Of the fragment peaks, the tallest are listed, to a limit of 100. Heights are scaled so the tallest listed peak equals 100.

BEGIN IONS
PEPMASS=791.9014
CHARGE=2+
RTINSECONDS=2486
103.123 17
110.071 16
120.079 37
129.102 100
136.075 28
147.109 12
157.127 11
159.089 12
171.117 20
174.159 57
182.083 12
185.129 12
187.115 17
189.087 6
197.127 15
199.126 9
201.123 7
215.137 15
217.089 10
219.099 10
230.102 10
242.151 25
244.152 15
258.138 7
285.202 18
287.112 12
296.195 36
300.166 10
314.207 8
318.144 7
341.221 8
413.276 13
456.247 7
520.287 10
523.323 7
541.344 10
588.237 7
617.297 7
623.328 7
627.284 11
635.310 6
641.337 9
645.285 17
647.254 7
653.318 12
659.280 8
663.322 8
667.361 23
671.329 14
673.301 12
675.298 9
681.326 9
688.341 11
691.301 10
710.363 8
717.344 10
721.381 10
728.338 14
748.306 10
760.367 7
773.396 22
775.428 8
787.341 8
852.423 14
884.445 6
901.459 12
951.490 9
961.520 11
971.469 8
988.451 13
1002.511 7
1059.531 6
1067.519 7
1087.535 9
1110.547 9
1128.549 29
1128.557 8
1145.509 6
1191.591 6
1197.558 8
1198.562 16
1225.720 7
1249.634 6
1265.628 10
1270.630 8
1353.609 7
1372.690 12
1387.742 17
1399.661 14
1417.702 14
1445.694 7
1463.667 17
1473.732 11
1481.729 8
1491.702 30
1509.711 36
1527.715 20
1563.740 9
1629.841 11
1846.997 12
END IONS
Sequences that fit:
- ITVVGATSGDTGSAAIY (prob. 0.90)
Modifications: none | Precursor error: -0.2 ppm | Share of listed intensity explained: 14% | Neutral mass: 1581.788 Da | Cleavage: one end was not made by the enzyme
Annotation: 182.083 y1 | 215.137 b2 | 314.207 b3 | 413.276 b4 | 541.344 b6 | 901.459 b10 | 1002.511 b11 | 1059.531 b12 | 197.127 b2-H2O | 296.195 b3-H2O | 523.323 b6-H2O | 1128.557 b13-H2O | 1270.630 b15-H2O | 136.075 imm Y

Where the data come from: Enzymatic digestion was performed using trypsin.